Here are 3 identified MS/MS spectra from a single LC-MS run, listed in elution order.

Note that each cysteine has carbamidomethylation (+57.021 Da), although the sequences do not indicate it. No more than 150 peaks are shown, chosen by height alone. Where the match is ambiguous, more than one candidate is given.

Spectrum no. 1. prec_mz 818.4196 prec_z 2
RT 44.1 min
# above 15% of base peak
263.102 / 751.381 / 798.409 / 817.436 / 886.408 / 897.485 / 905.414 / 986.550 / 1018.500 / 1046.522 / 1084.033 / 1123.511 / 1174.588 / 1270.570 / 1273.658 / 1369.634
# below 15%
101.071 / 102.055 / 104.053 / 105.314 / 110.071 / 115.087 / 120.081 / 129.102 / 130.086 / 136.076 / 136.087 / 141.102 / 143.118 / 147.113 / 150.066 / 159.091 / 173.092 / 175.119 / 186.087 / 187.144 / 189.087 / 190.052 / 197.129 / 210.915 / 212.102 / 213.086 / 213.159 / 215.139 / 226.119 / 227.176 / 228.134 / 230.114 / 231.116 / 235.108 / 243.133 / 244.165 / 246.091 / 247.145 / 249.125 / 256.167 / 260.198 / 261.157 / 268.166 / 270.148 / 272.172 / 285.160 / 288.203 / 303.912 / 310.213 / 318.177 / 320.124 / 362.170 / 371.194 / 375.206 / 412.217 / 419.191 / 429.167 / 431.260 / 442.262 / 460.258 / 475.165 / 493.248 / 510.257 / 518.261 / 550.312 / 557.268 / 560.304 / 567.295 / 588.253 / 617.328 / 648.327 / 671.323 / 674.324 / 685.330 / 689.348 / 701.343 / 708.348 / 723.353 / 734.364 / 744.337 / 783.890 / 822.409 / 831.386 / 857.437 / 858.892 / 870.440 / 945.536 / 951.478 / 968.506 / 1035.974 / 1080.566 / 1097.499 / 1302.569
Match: DFVVGVLSEEELGNK via the M+1 peak
How sure: 0.99
Monoisotopic mass: 1633.8199 Da
Precursor neutral mass: 1634.825 Da (M+1 peak)
Order not shown by the fragments: D1-F2, S8-E9
Identified fragments: y11 = 1174.588; y9 = 1018.500; y8 = 905.414; y12 = 1273.658; b2 = 263.102; b3 = 362.170; b5 = 518.261; a2 = 235.108; y4 = 431.260; y5 = 560.304; immonium F = 120.081; y6 = 689.348; y3 = 318.177; b6 = 617.328; SEEE internal = 475.165; y1-H2O = 129.102; y2 = 261.157; VVG internal = 256.167; y1 = 147.113; y1-NH3 = 130.086; immonium E = 102.055

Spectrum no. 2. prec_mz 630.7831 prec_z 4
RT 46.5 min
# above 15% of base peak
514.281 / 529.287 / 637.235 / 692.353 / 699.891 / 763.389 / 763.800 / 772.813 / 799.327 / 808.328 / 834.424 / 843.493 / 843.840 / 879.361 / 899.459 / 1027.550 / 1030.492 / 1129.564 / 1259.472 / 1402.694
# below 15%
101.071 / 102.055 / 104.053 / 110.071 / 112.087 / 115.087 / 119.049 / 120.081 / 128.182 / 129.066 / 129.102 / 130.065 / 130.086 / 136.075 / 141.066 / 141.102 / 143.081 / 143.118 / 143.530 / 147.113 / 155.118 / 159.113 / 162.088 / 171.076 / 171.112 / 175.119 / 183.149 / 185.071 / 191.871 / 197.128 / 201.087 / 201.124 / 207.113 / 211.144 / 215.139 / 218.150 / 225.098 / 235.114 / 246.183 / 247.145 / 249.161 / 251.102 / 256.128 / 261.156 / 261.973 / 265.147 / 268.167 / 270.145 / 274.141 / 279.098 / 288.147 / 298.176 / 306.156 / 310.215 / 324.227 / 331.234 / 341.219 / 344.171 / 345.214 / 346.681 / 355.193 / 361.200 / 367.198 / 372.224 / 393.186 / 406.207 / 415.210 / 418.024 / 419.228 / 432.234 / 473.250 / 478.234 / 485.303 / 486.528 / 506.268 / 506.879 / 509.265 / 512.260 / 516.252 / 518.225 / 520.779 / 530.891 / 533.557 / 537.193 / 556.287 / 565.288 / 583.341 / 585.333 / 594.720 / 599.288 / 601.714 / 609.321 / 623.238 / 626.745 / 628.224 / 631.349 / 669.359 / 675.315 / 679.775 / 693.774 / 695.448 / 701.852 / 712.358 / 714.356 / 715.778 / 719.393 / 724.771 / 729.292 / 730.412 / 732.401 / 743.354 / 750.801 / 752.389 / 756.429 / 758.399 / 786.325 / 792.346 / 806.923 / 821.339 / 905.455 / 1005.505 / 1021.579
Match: APHSPDSEVDEAIASAAAAYPAWR, carrying a calcium ion in place of two protons (+37.947 Da) at an undetermined site
How sure: 0.90
Precursor neutral mass: 2519.103 Da
Identified fragments: y4 = 529.287; y6 = 763.389; y5 = 692.353; b17++ = 843.840; y7 = 834.424; b16++ = 808.328; b16-H2O++ = 799.327; b12++ = 637.235; b15-H2O++ = 763.800; b15++ = 772.813; b18++ = 879.361; b14++ = 729.292; y15-NH3++ = 792.346; y4-NH3 = 512.260; immonium Y = 136.075; y8 = 905.455; y3 = 432.234; b13++ = 693.774; y4++ = 265.147; b8 = 821.339; y14++ = 743.354; y1 = 175.119; y5-NH3 = 675.315; y2 = 361.200; b12-H2O++ = 628.224; b11++ = 601.714; b10++ = 518.225; b4 = 393.186; b3-H2O = 288.147; HS internal = 225.098; b3 = 306.156; y2-NH3 = 344.171; y3-NH3 = 415.210; immonium H = 110.071; y5++ = 346.681; a2 = 141.102; AA internal = 143.081; AA-CO internal = 115.087; immonium E = 102.055; immonium R-NH3 = 112.087

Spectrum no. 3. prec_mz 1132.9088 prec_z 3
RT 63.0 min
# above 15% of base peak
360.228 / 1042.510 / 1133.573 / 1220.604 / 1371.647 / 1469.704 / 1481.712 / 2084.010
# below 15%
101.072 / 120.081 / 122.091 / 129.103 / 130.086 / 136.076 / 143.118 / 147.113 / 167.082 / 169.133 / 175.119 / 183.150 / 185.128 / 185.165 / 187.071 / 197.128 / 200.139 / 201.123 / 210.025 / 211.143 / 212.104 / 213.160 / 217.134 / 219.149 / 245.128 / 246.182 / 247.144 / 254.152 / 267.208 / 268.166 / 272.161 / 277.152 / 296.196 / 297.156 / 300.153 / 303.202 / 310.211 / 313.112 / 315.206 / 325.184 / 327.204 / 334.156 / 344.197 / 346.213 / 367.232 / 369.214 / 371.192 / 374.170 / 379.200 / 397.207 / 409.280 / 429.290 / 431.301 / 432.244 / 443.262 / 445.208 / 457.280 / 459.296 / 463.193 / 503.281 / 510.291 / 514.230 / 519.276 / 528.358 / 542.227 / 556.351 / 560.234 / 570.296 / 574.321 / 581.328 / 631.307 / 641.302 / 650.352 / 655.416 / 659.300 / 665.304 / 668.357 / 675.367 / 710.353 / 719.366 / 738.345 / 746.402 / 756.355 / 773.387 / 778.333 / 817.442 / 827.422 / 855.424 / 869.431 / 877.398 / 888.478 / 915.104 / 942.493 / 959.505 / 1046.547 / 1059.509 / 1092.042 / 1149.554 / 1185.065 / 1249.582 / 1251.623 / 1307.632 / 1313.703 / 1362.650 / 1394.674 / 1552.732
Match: LVFVPVPFEADVPLGELASSSSSSAAAATAAEGVK with a sodium ion in place of a proton (+21.982 Da) (unlocalised)
How sure: 0.90
Precursor neutral mass: 3395.705 Da
Identified fragments: y31++ = 1469.704; y29++ = 1371.647; y23 = 2084.010; y23++ = 1042.510; y17 = 1481.712; b3 = 360.228; y14 = 1220.604; y10 = 888.478; y9 = 817.442; y15 = 1307.632; y12 = 1046.547; y16 = 1394.674; y18 = 1552.732; y24++ = 1092.042; y11 = 959.505; y26++ = 1185.065; b12 = 1313.703; y8 = 746.402; PFEAD internal = 560.234; PFEADV internal = 659.300; y27++ = 1249.582; y29-H2O++ = 1362.650; b2 = 213.160; y7 = 675.367; y25++ = 1149.554; b4 = 459.296; b5 = 556.351; a4 = 431.301; y6 = 574.321; y5 = 503.281; b6 = 655.416; PFE internal = 374.170; PFEA internal = 445.208; y3 = 303.202; y11-NH3 = 942.493; VF-CO internal = 219.149; a2 = 185.165; y4 = 432.244; VF internal = 247.144; VP internal = 197.128; immonium F = 120.081; VPL internal = 310.211; PF internal = 245.128; VP-CO internal = 169.133; FVP internal = 344.197; PLG internal = 268.166; VFVP internal = 443.262; PL internal = 211.143; PF-CO internal = 217.134; VFV internal = 346.213; y1 = 147.113; PL-CO internal = 183.150; VPLG internal = 367.232; VPV internal = 296.196; LAS internal = 272.161; y2 = 246.182; y1-H2O = 129.103; y1-NH3 = 130.086; LA internal = 185.128; AD internal = 187.071

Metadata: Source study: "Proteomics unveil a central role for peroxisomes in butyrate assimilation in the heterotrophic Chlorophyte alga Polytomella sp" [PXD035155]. The sample originates from Polytomella sp. SAG 198.80. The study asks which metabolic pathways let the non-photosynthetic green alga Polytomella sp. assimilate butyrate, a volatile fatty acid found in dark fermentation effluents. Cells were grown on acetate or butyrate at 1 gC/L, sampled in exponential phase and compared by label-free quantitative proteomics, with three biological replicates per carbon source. Experimental condition: strain: SAG 198.80; material: cells; medium: HBP medium with butyrate (1 gC/L); time: exponential growth phase. The proteins were cleaved with trypsin. The measurements were made on Q Exactive HF.